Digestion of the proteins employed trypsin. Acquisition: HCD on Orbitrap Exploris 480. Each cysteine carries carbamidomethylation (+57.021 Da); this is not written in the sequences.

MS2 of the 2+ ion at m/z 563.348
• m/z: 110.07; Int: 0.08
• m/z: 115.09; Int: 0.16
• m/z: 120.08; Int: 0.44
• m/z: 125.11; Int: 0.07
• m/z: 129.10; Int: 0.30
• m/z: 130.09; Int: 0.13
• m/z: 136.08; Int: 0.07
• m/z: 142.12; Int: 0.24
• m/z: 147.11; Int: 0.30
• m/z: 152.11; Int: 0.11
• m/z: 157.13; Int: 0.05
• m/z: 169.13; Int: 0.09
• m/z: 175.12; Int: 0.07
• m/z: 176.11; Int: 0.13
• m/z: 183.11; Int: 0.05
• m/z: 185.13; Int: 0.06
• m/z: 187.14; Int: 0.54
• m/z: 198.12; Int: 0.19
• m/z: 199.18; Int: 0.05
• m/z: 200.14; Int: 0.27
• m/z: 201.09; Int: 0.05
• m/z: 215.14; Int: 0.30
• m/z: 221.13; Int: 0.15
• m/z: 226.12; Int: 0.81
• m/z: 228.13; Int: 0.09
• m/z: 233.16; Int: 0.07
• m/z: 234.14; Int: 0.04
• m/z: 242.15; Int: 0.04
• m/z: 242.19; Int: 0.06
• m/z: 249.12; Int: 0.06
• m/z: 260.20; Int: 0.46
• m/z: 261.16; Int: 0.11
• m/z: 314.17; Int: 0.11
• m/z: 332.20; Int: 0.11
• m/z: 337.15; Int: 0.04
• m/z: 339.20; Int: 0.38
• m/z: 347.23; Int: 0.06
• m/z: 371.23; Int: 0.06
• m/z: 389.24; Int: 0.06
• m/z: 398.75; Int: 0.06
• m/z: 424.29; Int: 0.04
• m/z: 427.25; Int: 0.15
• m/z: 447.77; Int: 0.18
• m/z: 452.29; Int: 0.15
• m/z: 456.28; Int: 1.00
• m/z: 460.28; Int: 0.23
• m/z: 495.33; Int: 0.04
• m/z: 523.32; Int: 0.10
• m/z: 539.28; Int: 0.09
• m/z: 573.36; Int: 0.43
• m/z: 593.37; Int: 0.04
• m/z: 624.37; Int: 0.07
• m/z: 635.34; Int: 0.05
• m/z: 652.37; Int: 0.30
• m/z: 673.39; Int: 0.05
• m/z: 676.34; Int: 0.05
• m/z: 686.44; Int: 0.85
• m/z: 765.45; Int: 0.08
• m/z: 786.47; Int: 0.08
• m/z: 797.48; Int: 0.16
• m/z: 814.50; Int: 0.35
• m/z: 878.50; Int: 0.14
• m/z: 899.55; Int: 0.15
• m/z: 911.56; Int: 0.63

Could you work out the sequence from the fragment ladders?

The neutral mass calculated from the precursor m/z 563.348 and charge 2+ is 1124.681 Da.

y ladder as read from the C-terminus, with water plus a proton (19.018) as the base:
y1 147.11: +128.09 = K
y2 260.20: +113.09 = L/I
y3 389.24: +129.04 = E
y4 460.28: +71.04 = A
y5 573.36: +113.08 = L/I
y6 686.44: +113.08 = L/I
y7 814.50: +128.06 = Q
y8 911.56: +97.06 = P
The whole peptide (MH+) lies 214.13 above the last y ion, matching a gap that could be L/I + T

What the steps support is [214.13 Da]PQLLAELK; they leave the rest open. Mass does not tell L from I, so L stands for either.

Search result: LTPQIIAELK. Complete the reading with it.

Gap 214.13 -> LT (214.132)
Whole peptide: calculated 1124.681 Da, measured 1124.681.

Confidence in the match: very strong, 99%
Peak labels: 129.10 -> y1-H2O+, 130.09 -> y1-NH3+, 147.11 -> y1+, 157.13 -> internal-IA-CO, 185.13 -> internal-IA, 187.14 -> a2+, 198.12 -> internal-PQ-CO, 201.09 -> internal-AE, 215.14 -> b2+, 226.12 -> internal-PQ, 242.15 -> internal-QI, 242.19 -> y2-H2O+, 260.20 -> y2+, 314.17 -> internal-IAE, 339.20 -> internal-PQI, 371.23 -> y3-H2O+, 389.24 -> y3+, 398.75 -> y7-H2O++, 427.25 -> internal-IIAE, 447.77 -> y8-NH3++, 452.29 -> internal-PQII, 456.28 -> y8++, 460.28 -> y4+, 523.32 -> internal-PQIIA, 573.36 -> y5+, 652.37 -> internal-PQIIAE, 686.44 -> y6+, 797.48 -> y7-NH3+, 814.50 -> y7+, 911.56 -> y8+